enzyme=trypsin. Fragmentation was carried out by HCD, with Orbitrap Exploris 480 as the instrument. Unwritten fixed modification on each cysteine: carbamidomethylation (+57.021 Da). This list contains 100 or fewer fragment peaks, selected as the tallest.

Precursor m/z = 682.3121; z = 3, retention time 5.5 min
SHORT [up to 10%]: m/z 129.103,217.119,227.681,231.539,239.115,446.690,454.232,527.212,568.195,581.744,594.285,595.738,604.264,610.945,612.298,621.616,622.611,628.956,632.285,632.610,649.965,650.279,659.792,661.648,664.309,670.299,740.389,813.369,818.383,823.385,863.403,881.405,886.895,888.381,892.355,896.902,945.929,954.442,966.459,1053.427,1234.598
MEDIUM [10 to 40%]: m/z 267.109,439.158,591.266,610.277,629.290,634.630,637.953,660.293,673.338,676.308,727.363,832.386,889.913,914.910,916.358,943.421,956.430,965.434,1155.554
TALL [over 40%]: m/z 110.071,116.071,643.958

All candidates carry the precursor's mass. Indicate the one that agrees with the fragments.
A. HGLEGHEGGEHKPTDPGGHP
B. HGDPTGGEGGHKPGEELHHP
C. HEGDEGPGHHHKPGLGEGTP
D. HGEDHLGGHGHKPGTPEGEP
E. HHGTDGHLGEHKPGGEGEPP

C, namely HEGDEGPGHHHKPGLGEGTP. The counts of b and y ions that match are 4 for A, 5 for B, 15 for C, 5 for D and 3 for E.

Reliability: 0.99
Assigned peaks: y1 116.071, H immonium 110.071, precursor-H2O³⁺ 676.308, b2 267.109, b19²⁺ 965.434, b19-H2O²⁺ 956.430, b4 439.158, b12²⁺ iso1 660.293, y18²⁺ 889.913, b18²⁺ 914.910, y8 727.363, b9 916.358, b12²⁺ 659.792, y19²⁺ 954.442, b5 568.195, a2 239.115, b10 1053.427, y2 217.119, b10²⁺ 527.212, internal PGLGE 454.232, y19-NH3²⁺ 945.929, b11²⁺ 595.738, y7-H2O 612.298, y18-NH3²⁺ 881.405, b16-NH3²⁺ 813.369